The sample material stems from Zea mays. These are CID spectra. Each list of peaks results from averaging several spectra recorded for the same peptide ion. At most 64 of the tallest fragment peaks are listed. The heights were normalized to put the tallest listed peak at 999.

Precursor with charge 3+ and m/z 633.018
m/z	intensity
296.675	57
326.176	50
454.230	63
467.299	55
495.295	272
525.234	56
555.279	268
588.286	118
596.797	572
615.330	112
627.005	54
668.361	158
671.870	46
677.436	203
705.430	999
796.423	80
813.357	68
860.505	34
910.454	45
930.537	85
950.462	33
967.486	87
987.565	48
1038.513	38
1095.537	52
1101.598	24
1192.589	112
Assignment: AGRPIPIPGAGNQITQLGH, confident, 99%
Modifications: none
Chemical formula: C83H137N27O24
Theoretical neutral mass: 1896.0330 Da
Intensity explained: 97%
Bond coverage: 12 of 18
Order not shown by the fragments: A1-I5, L17-H19
Matched peaks: y_3 +LGH = 326.176; y_4 +Q = 454.230; y_5 +T = 555.279; y_6 +I = 668.361; y_7 +Q = 796.423; y_8 +N = 910.454; y_9 +G = 967.486; y_10 +A = 1038.513; y_11 +G = 1095.537; y_12 +P = 1192.589; y_12^2+ = 596.797; b_5 = 495.295; b_6^2+ +P = 296.675; b_7 +I = 705.430; b_10 +PGA = 930.537; b_11 +G = 987.565; b_12 +N = 1101.598; b_13^2+ +Q = 615.330; b_14^2+ +I = 671.870; y_9-NH3 = 950.462; y_12-NH3^2+ = 588.286; a_5 = 467.299; a_7 = 677.436; parent-H2O^3+ = 627.005; internal-PGAGNQ = 525.234